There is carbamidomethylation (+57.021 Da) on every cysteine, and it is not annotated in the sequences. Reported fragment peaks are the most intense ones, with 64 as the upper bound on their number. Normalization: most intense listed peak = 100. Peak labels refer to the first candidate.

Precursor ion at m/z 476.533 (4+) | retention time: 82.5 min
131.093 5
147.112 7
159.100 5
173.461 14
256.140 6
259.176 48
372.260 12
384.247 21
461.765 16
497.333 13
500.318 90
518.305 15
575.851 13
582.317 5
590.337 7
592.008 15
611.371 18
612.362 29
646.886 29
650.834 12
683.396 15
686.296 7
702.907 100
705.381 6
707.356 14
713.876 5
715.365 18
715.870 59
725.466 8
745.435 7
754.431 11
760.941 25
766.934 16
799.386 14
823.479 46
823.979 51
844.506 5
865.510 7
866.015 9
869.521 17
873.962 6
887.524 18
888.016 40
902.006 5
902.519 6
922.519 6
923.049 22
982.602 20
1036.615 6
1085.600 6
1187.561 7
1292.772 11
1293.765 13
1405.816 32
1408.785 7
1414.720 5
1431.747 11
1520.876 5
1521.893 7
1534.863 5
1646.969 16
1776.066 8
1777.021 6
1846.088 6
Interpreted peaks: 147.112 y1 +K; 131.093 z1 +K; 384.247 z3 +RP; 497.333 z4 +L; 612.362 z5 +D; 683.396 z6 +A; 754.431 z7 +A; 922.519 z9 +AP; 461.765 z9^2; 518.305 z10^2 +L; 590.337 z12^2 +SG; 702.907 z14^2 +KP; 766.934 z15^2 +Q; 823.479 z16^2 +L; 259.176 c2 +LQ; 372.260 c3 +L; 500.318 c4 +Q; 725.466 c6 +KP; 869.521 c8 +SG; 982.602 c9 +L; 575.851 c11^2 +AP; 611.371 c12^2 +A; 1292.772 c13 +A; 646.886 c13^2; 1520.876 c15 +DL; 760.941 c15^2; 887.524 c17^2 +RP; 592.008 c17^3; 1036.615 z10+H; 1405.816 z14+H; 823.979 z16^2+i; 1293.765 c13+i
Sequence: LQLQKPSGLAPAADLRPK
Estimated confidence: 99%
Lower-ranked matches: n/a
Mods: none; Chemical formula: C85H147N25O24; Explained intensity: 68%; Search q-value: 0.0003; Organism: Mus musculus

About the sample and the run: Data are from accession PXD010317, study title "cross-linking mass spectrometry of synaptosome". Material from Mus musculus was analysed. Cross-linking mass spectrometry with the MS-cleavable cross-linker DSSO was used to map protein-protein interactions and complex architecture in synaptosome and microsome fractions from mouse hippocampus and cerebellum. Each preparation was fractionated by strong cation exchange and the later, higher-charged fractions were analysed by LC-MS. Recorded for this sample: run type: fraction series; strain: C57BL/6; material: hippocampus; extract: synaptosome fraction; treatment: DSSO cross-linking; fraction: SCX fraction 17. The peptides result from digestion with trypsin. Mass spectrometer: LTQ Orbitrap Elite. Fragmentation method: ETD.